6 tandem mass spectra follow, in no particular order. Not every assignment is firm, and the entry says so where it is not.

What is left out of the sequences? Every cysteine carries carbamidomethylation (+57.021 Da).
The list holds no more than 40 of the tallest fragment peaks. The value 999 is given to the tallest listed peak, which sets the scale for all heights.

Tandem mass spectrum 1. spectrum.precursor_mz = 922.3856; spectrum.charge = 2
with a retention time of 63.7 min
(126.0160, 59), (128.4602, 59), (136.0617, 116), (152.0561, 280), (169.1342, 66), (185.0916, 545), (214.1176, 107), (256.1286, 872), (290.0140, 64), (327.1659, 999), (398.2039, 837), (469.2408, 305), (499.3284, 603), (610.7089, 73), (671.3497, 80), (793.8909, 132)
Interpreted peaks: 185.09 -> b2, 214.12 -> int. AAA, 256.13 -> b3, 327.17 -> b4, 398.20 -> b5, 469.24 -> b6
Call: [+42.0106]-AAAAAAAAEQQS[+79.9663]S[+79.9663]NGPVK (0.90)
Mods: acetylation on the N-terminus, phosphorylation on S12 and phosphorylation on S13; Neutral mass: 1842.757 Da

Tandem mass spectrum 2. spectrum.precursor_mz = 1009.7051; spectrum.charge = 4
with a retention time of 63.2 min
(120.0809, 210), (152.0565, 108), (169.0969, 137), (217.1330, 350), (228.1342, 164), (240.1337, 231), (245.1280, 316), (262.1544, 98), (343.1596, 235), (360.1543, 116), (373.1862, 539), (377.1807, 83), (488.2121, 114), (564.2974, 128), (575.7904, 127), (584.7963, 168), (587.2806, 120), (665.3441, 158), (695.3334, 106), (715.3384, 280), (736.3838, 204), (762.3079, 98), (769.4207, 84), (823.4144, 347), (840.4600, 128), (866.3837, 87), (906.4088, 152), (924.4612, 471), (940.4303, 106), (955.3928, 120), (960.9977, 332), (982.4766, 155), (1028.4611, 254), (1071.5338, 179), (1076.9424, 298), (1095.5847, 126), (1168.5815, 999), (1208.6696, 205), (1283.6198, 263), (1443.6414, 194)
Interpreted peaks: 120.08 -> immonium F, 217.13 -> int. PF-CO, 228.13 -> b2, 245.13 -> int. PF, 343.16 -> b3, 360.15 -> int. DPF, 373.19 -> int. PFQ, 488.21 -> int. DPFQ, 564.30 -> y5, 575.79 -> y11-H2O^2, 584.80 -> y11^2, 587.28 -> b5, 665.34 -> y6, 715.34 -> b6, 736.38 -> y7, 762.31 -> int. PEIFCD, 823.41 -> y8, 924.46 -> y9, 1071.53 -> y10, 1168.58 -> y11, 1283.62 -> y12, 1443.64 -> y13
Call: LNDPFQPFPGNDS[+79.9663]PKEKDPEIFCDPFTSATTTTNK (0.90)
Mods: phosphorylation on S13; Neutral mass: 4034.791 Da

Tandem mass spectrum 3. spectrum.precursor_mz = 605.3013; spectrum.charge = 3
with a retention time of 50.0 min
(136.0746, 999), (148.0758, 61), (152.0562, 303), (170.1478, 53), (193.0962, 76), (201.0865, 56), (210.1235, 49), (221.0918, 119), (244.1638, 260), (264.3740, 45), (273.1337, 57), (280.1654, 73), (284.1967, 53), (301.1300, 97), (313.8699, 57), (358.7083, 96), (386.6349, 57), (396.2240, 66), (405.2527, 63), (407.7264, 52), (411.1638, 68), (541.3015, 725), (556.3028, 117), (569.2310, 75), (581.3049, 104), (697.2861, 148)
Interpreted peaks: 136.07 -> immonium Y, 193.10 -> a2, 221.09 -> b2, 244.16 -> y2, 273.13 -> int. YH-CO, 284.20 -> int. GLI, 301.13 -> int. YH, 411.16 -> y3, 697.29 -> y6
Call: YGLIYHASLVGQTS[+79.9663]PK (0.85)
Mods: phosphorylation on S14; Neutral mass: 1812.882 Da

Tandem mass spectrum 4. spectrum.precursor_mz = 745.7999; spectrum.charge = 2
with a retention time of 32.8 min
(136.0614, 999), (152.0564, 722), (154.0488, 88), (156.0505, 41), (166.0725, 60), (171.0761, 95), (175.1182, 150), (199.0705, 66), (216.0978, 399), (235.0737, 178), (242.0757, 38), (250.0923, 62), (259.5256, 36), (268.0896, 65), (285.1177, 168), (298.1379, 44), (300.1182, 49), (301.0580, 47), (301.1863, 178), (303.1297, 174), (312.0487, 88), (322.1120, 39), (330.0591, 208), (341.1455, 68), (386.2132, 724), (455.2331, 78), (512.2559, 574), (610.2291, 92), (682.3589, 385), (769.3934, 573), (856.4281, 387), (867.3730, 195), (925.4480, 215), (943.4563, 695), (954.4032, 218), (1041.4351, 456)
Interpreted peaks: 175.12 -> y1, 199.07 -> b2-NH3, 216.10 -> b2, 235.07 -> int. SM[+15.9949], 285.12 -> b3-H2O, 303.13 -> b3, 386.21 -> y3, 455.23 -> y4-H3PO4, 512.26 -> y5-H3PO4, 610.23 -> y5, 682.36 -> y7-H3PO4, 769.39 -> y8-H3PO4, 856.43 -> y9-H3PO4, 867.37 -> y8, 943.46 -> y10-H3PO4, 954.40 -> y9, 1041.44 -> y10
Call: TNSM[+15.9949]SSSGLGS[+79.9663]PNR (0.99)
Mods: oxidation on M4 and phosphorylation on S11; Neutral mass: 1489.585 Da

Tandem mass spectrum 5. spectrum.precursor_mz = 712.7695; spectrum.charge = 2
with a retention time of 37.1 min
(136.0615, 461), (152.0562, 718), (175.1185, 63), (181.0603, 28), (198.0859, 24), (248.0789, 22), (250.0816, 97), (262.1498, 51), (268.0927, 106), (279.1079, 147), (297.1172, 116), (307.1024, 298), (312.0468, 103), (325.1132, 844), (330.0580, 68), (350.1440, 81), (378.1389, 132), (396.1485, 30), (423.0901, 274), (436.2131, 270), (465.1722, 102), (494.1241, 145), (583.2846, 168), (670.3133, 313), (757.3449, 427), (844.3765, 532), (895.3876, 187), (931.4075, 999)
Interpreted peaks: 175.12 -> y1, 181.06 -> b2-H3PO4, 262.15 -> y2, 268.09 -> b3-H3PO4, 325.11 -> b4-H3PO4, 396.15 -> b5-H3PO4, 423.09 -> b4, 436.21 -> y4, 494.12 -> b5, 583.28 -> y5, 670.31 -> y6, 757.34 -> y7, 844.38 -> y8, 931.41 -> y9
Call: [-17.0265]-QS[+79.9663]SGASSSSFSSSR (0.55); alternatively [-17.0265]-QSS[+79.9663]GASSSSFSSSR (0.45)
These differ only in where the modification sits.
Neutral mass: 1423.524 Da

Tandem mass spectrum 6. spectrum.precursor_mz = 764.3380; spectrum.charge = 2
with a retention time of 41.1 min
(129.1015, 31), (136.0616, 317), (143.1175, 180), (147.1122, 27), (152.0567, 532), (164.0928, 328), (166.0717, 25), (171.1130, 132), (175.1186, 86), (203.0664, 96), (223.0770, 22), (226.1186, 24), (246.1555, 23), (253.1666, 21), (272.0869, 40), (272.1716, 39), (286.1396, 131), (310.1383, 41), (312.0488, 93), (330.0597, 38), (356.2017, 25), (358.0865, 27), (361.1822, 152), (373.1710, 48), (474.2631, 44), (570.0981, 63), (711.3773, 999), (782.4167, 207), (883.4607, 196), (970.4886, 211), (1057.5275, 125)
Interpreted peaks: 143.12 -> a2, 171.11 -> b2, 175.12 -> y1, 203.07 -> int. DS, 286.14 -> b3, 361.18 -> y3, 373.17 -> b4, 474.26 -> y4, 711.38 -> y7-H3PO4, 782.42 -> y8-H3PO4, 883.46 -> y9-H3PO4, 970.49 -> y10-H3PO4, 1057.53 -> y11-H3PO4
Call: GLDSSSTAPS[+79.9663]ALGER (0.99)
Mods: phosphorylation on S10; Neutral mass: 1526.661 Da

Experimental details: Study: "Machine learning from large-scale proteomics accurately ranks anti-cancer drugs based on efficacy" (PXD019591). Organism: Homo sapiens. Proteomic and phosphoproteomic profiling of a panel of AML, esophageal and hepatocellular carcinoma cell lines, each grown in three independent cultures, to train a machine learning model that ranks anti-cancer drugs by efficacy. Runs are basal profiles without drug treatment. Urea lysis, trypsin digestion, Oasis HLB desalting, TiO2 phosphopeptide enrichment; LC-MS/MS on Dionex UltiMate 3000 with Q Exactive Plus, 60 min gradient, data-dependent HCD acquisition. Digestion enzyme: trypsin. Recorded on Q Exactive Plus.